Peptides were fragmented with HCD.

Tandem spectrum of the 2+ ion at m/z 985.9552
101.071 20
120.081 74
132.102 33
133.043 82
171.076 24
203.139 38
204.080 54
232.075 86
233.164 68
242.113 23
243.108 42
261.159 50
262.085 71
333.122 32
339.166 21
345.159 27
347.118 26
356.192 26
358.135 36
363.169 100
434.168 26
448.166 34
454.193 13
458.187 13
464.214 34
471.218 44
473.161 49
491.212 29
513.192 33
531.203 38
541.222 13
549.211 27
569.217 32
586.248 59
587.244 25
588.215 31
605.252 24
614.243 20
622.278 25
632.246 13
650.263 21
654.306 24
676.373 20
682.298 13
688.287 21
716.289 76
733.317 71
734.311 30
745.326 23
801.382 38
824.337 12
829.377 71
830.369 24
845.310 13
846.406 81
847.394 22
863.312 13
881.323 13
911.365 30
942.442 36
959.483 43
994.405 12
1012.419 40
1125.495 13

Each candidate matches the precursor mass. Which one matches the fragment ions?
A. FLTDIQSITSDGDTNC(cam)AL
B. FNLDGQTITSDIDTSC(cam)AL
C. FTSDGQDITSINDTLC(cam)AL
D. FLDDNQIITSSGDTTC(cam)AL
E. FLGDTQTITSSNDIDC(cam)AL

D, namely FLDDNQIITSSGDTTC(cam)AL. Number of matched b and y ions: 4 for A, 3 for B, 3 for C, 14 for D and 5 for E.

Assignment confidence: firm
Identified fragments:
- 101.071: imm(Q)
- 120.081: imm(F)
- 132.102: y1
- 133.043: imm(C(cam))
- 203.139: y2
- 204.080: C(cam)A-28 internal
- 232.075: C(cam)A internal
- 233.164: a2
- 243.108: NQ internal
- 261.159: b2
- 262.085: TC(cam) internal
- 333.122: TC(cam)A internal
- 345.159: y3-18
- 347.118: SSGD internal
- 356.192: NQI internal
- 358.135: DNQ internal
- 363.169: y3
- 434.168: TTC(cam)A internal
- 458.187: LDDN internal
- 464.214: y4
- 471.218: DNQI internal
- 473.161: DDNQ internal
- 491.212: b4
- 587.244: b5-18
- 605.252: b5
- 716.289: b6-17
- 733.317: b6
- 824.337: y8
- 829.377: b7-17
- 846.406: b7
- 911.365: y9
- 942.442: b8-17
- 959.483: b8
- 994.405: y10-18
- 1012.419: y10
- 1125.495: y11